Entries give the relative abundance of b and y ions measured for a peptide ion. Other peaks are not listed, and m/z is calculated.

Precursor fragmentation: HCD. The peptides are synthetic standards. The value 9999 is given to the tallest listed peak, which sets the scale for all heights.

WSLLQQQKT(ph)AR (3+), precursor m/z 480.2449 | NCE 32
175.119 / 4799 y1
246.156 / 9999 y2
274.119 / 2400 b2
278.136 / 700 y4 2+
427.170 / 1000 y3
470.224 / 900 y7 2+
526.766 / 3798 y8 2+
555.265 / 900 y4
583.308 / 3200 y9 2+
626.824 / 3701 y10 2+

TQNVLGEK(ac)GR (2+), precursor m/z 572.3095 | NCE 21
175.119 / 200 y1
230.114 / 6601 b2
232.140 / 800 y2
344.156 / 2500 b3
402.246 / 900 y3
443.225 / 5497 b4
457.756 / 300 y8 2+
521.786 / 500 y9 2+
531.289 / 900 y4
556.309 / 2500 b5
588.310 / 8700 y5
613.330 / 300 b6
701.394 / 9999 y6
742.373 / 300 b7
800.462 / 1899 y7
912.479 / 300 b8
914.505 / 7900 y8

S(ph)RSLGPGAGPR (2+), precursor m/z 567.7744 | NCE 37
175.119 / 1700 y1
272.172 / 600 y2
277.656 / 600 y6 2+
306.167 / 200 y7 2+
329.193 / 700 y3
400.230 / 300 y4
457.252 / 400 y5
484.275 / 9999 y10 2+
554.305 / 2700 y6
611.326 / 5400 y7
724.410 / 2800 y8
811.442 / 5400 y9

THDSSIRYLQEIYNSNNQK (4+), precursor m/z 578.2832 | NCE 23
147.113 / 200 y1
239.114 / 300 b2
352.670 / 300 y6 2+
389.214 / 100 y3
401.204 / 200 b10 3+
434.201 / 800 y7 2+
444.218 / 600 b11 3+
481.912 / 200 b12 3+
503.257 / 400 y4
537.272 / 700 b9 2+
574.281 / 600 b14 3+
590.289 / 1300 y5
601.302 / 1800 b10 2+
603.292 / 200 b15 3+
665.823 / 9999 b11 2+
704.332 / 2400 y6
722.365 / 2600 b12 2+
803.897 / 400 b13 2+
860.918 / 100 b14 2+
867.396 / 1999 y7

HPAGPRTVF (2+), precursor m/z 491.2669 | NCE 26
166.086 / 400 y1
235.119 / 4299 b2
306.156 / 300 b3
408.727 / 700 b8 2+
422.737 / 9999 y8 2+
619.356 / 300 y5
676.378 / 2099 y6
747.415 / 5000 y7
844.468 / 5898 y8

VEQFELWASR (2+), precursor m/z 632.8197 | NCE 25
175.119 / 500 y1
229.118 / 4699 b2
262.151 / 1700 y2
333.188 / 3701 y3
357.177 / 3798 b3
454.735 / 100 y7 2+
504.245 / 900 b4
518.764 / 4199 y8 2+
519.267 / 7299 y4
583.285 / 700 y9 2+
632.352 / 9999 y5
746.372 / 900 b6
761.394 / 4699 y6
908.462 / 7201 y7
932.451 / 500 b7
1003.488 / 300 b8
1036.521 / 5497 y8
1165.564 / 500 y9

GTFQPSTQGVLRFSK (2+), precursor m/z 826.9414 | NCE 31
147.113 / 400 y1
159.076 / 200 b2
234.145 / 300 y2
306.145 / 300 b3
381.213 / 200 y3
434.203 / 400 b4
518.301 / 200 y9 2+
537.314 / 500 y4
561.817 / 200 y10 2+
610.343 / 2800 y11 2+
650.398 / 600 y5
674.373 / 200 y12 2+
747.907 / 200 y13 2+
749.467 / 200 y6
806.488 / 1300 y7
934.547 / 700 y8
1035.595 / 600 y9
1122.627 / 1000 y10
1219.679 / 9999 y11
1272.670 / 200 b12
1347.738 / 400 y12

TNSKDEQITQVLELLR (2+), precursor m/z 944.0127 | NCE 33
175.119 / 2800 y1
216.098 / 2500 b2
288.203 / 1200 y2
303.130 / 1600 b3
401.287 / 2400 y3
431.225 / 600 b4
530.330 / 2300 y4
546.252 / 2700 b5
643.414 / 3200 y5
675.294 / 1899 b6
742.482 / 2500 y6
792.951 / 2400 y13 2+
803.353 / 1300 b7
836.467 / 3501 y14 2+
870.541 / 2600 y7
893.489 / 900 y15 2+
916.437 / 1200 b8
971.588 / 9999 y8
1017.485 / 300 b9
1084.672 / 5698 y9
1145.543 / 300 b10
1212.731 / 3999 y10
1244.612 / 300 b11
1341.774 / 3501 y11
1357.696 / 200 b12
1456.801 / 6401 y12
1486.738 / 200 b13
1584.896 / 400 y13
1671.928 / 600 y14
1712.906 / 100 b15